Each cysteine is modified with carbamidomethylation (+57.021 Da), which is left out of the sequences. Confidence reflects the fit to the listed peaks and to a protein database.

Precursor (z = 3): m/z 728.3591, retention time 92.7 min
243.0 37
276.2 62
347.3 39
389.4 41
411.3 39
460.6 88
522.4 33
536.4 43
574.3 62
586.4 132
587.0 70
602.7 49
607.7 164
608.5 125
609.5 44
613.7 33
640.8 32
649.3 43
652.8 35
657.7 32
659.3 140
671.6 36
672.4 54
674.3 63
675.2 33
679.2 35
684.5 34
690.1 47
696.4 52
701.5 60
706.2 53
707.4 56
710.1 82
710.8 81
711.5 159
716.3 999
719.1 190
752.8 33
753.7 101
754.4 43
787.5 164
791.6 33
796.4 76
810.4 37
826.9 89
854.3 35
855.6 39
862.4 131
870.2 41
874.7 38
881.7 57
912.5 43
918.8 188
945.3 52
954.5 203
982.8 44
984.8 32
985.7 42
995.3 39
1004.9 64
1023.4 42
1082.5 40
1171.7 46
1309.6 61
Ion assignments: 276.2 y2; 347.3 y3; 460.6 y4; 574.3 b5-H2O; 659.3 y7; 707.4 b6; 787.5 y17-H2O++; 791.6 b16++; 796.4 y17++; 826.9 b17++; 862.4 b18++; 870.2 b7; 918.8 b19++; 954.5 b20++; 1082.5 b9
Possible identities: {"EPDSYDYIVVGGGTAGAALATR": "90%"}
Chemical formula: C95H147N25O34
Intensity explained: 27%
Backbone bonds with an ion: 10 of 21
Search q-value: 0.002
Observed mass: 2182.055 Da
Cleavage: one end was not made by the enzyme

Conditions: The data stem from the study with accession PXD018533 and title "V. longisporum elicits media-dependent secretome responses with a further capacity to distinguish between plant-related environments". The biological material was derived from Verticillium longisporum. Experimental condition: strain: Vl43; material: culture supernatant (exoproteome); medium: simulated xylem medium; time: 4 days in test medium after 4 days pre-culture. Protease for the digest: trypsin. Fragmentation by CID; spectra measured on LTQ Orbitrap Velos. Low-resolution MS/MS; allow 0.5 m/z on fragment masses.